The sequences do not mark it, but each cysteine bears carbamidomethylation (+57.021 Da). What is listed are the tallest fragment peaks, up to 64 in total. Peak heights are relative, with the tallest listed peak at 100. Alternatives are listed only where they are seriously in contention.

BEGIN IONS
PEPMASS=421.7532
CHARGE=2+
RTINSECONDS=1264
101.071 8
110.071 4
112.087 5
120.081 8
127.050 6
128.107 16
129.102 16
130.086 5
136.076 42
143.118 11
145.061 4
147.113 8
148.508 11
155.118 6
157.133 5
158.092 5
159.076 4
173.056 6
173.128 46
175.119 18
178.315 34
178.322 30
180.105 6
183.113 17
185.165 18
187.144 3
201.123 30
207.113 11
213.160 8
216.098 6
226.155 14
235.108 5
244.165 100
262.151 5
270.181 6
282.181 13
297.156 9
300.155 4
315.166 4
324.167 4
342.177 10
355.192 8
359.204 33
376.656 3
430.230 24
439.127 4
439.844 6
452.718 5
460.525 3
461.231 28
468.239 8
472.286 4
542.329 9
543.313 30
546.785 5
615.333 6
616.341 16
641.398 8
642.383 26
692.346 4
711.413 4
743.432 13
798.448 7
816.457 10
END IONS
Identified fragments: y1 +K at 147.11, y2 +P at 244.17, y4 +GQ[+0.9840] at 430.23, y5 +L at 543.31, y6 +V at 642.38, y7 +T at 743.43, b2 +VT at 201.12, y1-H2O at 129.10, y1-NH3 at 130.09, y2-H2O at 226.16, b2-H2O at 183.11, b3-H2O at 282.18, a2 at 173.13, internal-VLG at 270.18, internal-LGQ[+0.9840] at 300.16
Candidates: {"VTVLGQ[+0.9840]PK": "98%"}
Mass error: +1.1 ppm; Matched intensity: 42%; Cleavages seen: 6 of 7; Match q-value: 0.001

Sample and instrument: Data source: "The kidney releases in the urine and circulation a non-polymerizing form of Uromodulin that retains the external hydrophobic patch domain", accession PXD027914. The analysed material came from Homo sapiens. Conditions of this sample: method: Orbitrap Fusion Lumos, trypsin digest, EThcD. The peptides result from digestion with trypsin. Dissociation method: HCD.